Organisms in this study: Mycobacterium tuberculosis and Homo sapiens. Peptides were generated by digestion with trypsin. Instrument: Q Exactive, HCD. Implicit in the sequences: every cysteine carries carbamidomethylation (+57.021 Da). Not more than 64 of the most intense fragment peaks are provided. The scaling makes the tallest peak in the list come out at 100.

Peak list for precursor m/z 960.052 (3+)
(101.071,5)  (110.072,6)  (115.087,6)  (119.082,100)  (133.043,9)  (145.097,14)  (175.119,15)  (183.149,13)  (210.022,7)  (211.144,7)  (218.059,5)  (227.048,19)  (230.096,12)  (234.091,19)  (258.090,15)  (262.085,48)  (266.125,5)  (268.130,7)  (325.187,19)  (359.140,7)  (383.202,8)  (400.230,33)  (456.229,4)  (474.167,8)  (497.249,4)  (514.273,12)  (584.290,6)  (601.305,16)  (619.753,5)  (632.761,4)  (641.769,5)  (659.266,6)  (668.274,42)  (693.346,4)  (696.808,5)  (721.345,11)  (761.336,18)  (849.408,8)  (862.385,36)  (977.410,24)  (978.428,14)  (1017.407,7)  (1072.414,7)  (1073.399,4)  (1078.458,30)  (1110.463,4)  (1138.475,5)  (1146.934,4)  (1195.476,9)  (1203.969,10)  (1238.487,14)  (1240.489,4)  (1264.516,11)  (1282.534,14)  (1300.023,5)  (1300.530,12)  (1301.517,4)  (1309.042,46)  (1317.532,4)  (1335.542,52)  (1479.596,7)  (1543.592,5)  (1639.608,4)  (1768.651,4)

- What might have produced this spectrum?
  TCPLNMQHQECGSPCTDTCSNPQR
Conf.: 99%

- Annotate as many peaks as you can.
  175.119 -> y1 +R, 400.230 -> y3 +PQ, 514.273 -> y4 +N, 601.305 -> y5 +S, 761.336 -> y6 +C, 862.385 -> y7 +T, 977.410 -> y8 +D, 1078.458 -> y9 +T, 1238.487 -> y10 +C, 619.753 -> y10^2, 1335.542 -> y11 +P, 668.274 -> y11^2, 1479.596 -> y13 +GS, 1203.969 -> y20^2, 1309.042 -> y22^2 +PL, 262.085 -> b2 +TC, 359.140 -> b3 +P, 383.202 -> y3-17, 497.249 -> y4-17, 1317.532 -> y11-18, 659.266 -> y11-18^2, 1072.414 -> y18-18^2, 1300.023 -> y22-18^2, 1300.530 -> y22-17^2, 234.091 -> a2, 183.149 -> int(PL-28), 211.144 -> int(PL), 218.059 -> int(CG), 230.096 -> int(CP-28), 258.090 -> int(CP), 266.125 -> int(QH), 325.187 -> int(PLN), 456.229 -> int(PLNM), 474.167 -> int(PCTD), 584.290 -> int(PLNMQ), 721.345 -> int(PLNMQH), 101.071 -> Q immonium, 110.072 -> H immonium, 133.043 -> C(cam) immonium